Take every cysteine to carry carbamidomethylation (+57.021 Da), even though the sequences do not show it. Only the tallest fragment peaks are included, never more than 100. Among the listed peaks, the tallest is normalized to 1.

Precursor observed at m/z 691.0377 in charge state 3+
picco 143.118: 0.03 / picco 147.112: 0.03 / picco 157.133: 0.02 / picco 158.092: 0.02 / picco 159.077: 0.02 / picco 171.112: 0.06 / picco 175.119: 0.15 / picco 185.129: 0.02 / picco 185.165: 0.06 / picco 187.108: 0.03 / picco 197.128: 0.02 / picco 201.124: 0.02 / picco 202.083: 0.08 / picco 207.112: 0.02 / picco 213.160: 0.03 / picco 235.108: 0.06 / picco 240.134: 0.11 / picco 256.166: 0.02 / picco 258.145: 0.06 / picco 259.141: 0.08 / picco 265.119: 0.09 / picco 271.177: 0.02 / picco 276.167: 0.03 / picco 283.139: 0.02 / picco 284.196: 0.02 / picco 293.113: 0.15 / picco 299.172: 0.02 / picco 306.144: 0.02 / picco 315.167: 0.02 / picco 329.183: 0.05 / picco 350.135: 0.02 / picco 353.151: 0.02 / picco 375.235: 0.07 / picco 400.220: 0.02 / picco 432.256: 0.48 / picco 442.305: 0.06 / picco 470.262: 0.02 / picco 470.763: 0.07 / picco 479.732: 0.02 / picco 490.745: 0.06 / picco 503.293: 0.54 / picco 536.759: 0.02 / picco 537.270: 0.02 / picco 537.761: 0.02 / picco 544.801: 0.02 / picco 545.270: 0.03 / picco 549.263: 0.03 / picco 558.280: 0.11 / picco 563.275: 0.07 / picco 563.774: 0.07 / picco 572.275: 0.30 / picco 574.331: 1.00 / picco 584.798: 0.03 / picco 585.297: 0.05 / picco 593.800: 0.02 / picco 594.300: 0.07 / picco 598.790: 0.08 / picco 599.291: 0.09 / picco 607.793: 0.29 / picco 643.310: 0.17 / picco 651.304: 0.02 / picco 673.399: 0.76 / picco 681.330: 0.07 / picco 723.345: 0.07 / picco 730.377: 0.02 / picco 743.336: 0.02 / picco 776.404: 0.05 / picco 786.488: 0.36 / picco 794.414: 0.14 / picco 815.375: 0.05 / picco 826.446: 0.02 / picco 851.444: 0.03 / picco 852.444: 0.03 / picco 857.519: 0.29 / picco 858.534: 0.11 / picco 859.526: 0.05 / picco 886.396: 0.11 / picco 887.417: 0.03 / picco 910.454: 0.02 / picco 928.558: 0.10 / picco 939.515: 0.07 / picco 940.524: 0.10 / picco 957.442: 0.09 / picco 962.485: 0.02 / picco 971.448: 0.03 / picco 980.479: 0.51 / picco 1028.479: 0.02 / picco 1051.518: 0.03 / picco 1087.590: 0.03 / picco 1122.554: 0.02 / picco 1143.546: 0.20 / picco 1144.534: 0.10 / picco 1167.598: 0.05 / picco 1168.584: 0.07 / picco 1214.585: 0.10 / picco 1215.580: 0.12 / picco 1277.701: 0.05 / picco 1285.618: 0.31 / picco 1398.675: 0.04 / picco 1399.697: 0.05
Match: ASVAAGHSIGEYAALVAAGVTR
Chance of being right: 0.99
Lower-ranked matches: n/a
PTMs: none
Molecular formula: C90H147N27O29
Theoretical neutral mass: 2070.0858 Da
Intensity explained: 79%
From protein: Malonyl CoA-acyl carrier protein transacylase (fabD, Q6MLJ6)
Residues: 83-104
Protein's organism: Bdellovibrio bacteriovorus
Precursor neutral mass: 2070.091 Da
Residues the ladder does not order: A1-S2, G6-H7
Peaks accounted for: 175.119 is y1 | 276.167 is y2 | 375.235 is y3 | 432.256 is y4 | 503.293 is y5 | 574.331 is y6 | 673.399 is y7 | 786.488 is y8 | 857.519 is y9 | 928.558 is y10 | 159.077 is b2 | 258.145 is b3 | 329.183 is b4 | 400.220 is b5 | 594.300 is b7 | 681.330 is b8 | 794.414 is b9 | 851.444 is b10 | 980.479 is b11 | 490.745 is b11++ | 1143.546 is b12 | 572.275 is b12++ | 1214.585 is b13 | 607.793 is b13++ | 1285.618 is b14 | 643.310 is b14++ | 158.092 is y1-NH3 | 259.141 is y2-NH3 | 240.134 is b3-H2O | 776.404 is b9-H2O | 563.275 is b12-H2O++ | 598.790 is b13-H2O++ | 143.118 is internal-VA-CO | 157.133 is internal-AL-CO | 171.112 is internal-VA | 185.129 is internal-AL | 185.165 is internal-LV-CO | 187.108 is internal-SV | 201.124 is internal-SI | 207.112 is internal-YA-CO | 213.160 is internal-LV | 235.108 is internal-YA | 256.166 is internal-AAL | 265.119 is internal-EY-CO | 284.196 is internal-ALV | 293.113 is internal-EY | 299.172 is internal-VAAG | 306.144 is internal-YAA | 350.135 is internal-GEY | 563.774 is b12-H2O++ M+1 | 599.291 is b13-H2O++ M+1 | 852.444 is b10 M+1 | 1215.580 is b13 M+1

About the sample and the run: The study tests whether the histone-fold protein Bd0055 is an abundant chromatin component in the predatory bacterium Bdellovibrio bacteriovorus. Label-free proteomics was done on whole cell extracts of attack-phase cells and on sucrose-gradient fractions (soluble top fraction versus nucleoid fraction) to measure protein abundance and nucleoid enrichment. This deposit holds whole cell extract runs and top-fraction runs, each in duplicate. Experimental condition: organism: Bdellovibrio bacteriovorus; material: cells; extract: whole cell extract; method: Q Exactive, HCD, 120 min gradient. The protease used was trypsin. Fragmentation mode: HCD.